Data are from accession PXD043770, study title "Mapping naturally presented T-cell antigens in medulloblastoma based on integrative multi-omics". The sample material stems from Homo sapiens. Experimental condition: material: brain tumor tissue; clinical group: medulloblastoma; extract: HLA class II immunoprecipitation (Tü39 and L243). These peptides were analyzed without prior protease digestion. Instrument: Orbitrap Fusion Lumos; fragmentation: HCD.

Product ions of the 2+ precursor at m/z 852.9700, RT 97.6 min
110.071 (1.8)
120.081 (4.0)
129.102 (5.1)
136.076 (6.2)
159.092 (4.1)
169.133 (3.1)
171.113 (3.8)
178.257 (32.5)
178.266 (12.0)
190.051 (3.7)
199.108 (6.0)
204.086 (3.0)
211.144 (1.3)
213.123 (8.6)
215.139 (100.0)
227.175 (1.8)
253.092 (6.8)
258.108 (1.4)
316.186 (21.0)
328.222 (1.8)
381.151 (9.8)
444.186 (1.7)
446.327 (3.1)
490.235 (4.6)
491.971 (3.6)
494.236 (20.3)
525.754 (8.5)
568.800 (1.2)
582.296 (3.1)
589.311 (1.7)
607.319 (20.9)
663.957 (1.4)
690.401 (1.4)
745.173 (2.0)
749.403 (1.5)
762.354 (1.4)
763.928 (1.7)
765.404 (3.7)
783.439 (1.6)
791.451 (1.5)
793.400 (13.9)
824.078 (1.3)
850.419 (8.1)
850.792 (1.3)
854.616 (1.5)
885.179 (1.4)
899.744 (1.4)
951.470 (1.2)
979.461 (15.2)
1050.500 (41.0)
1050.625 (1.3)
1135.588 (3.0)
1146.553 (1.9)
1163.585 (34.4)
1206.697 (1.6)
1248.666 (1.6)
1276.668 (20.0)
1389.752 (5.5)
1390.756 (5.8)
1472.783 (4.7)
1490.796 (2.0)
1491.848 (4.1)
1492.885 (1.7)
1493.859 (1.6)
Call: DHQLLWGEALLITPV
Est. probability: 99%
Not ruled out: nothing close
Precursor error: +0.5 ppm
Matched intensity: 76%
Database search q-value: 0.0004
Protein match: Lysosomal alpha-glucosidase (GAA, P10253)
Protein's organism: Homo sapiens
Observed mass: 1703.925 Da
Ions assigned:
215.139	y2
316.186	y3
253.092	b2
381.151	b3
494.236	b4
607.319	b5
793.400	b6
850.419	b7
979.461	b8
490.235	b8^2+
1050.500	b9
525.754	b9^2+
1163.585	b10
582.296	b10^2+
1276.668	b11
1389.752	b12
1490.796	b13
589.311	b5-18
1146.553	b10-17
1472.783	b13-18
765.404	a6
951.470	a8
1135.588	a10
1248.666	a11
171.113	internal TP-28
199.108	internal TP
227.175	internal LL
258.108	internal GEA
328.222	internal LIT
444.186	internal WGEA
110.071	immonium H
159.092	immonium W
1390.756	b12 M+1